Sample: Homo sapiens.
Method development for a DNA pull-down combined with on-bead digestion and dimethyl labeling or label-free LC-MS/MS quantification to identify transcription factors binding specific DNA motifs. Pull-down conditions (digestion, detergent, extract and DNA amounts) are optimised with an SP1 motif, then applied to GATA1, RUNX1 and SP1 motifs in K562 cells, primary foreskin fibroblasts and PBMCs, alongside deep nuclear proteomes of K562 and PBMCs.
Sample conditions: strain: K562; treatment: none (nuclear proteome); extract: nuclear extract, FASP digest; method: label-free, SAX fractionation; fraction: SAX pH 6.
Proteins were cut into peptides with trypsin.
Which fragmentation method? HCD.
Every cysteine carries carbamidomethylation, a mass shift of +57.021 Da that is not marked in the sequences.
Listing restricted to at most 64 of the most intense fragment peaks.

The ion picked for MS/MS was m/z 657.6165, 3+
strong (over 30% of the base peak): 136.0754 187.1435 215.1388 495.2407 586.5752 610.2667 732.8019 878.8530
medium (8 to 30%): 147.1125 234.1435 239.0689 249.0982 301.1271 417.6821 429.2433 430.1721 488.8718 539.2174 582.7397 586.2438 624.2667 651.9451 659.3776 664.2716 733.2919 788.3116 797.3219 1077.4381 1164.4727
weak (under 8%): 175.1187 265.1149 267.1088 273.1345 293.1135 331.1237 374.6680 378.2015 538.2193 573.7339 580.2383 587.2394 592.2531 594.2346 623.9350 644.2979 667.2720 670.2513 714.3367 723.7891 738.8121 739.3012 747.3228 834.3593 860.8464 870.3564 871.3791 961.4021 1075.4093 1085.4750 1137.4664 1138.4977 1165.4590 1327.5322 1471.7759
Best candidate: TLYEHYSGGESHN[Deamidated]SSSSK, 0.99
Precursor mass error: -0.7 ppm; Protein's organism: Homo sapiens; Neutral mass: 1969.828 Da; Order not shown by the fragments: G8-E10
Matched peaks: Imm-Y = 136.0754, y1 = 147.1125, a2 = 187.1435, b2 = 215.1388, y2 = 234.1435, internal EH-H2O = 249.0982, internal EH = 267.1088, internal HY-CO = 273.1345, internal YE = 293.1135, internal HY = 301.1271, internal SGGE = 331.1237, b3 = 378.2015, y8 2+ = 417.6821, internal YEH = 430.1721, y5 = 495.2407, y11 2+ = 539.2174, y12-H2O 2+ = 573.7339, y12 2+ = 582.7397, y6-H2O = 592.2531, y6 = 610.2667, y17 3+ = 623.9350, b5 = 644.2979, prec-NH3 3+ = 651.9451, y13 2+ = 664.2716, y14-H2O 2+ = 723.7891, y14 2+ = 732.8019, y7 = 747.3228, y15-H2O 2+ = 788.3116, y15 2+ = 797.3219, y8 = 834.3593, b16-NH3 2+ = 860.8464, y16 2+ = 878.8530, y11 = 1077.4381, y12 = 1164.4727, y13 = 1327.5322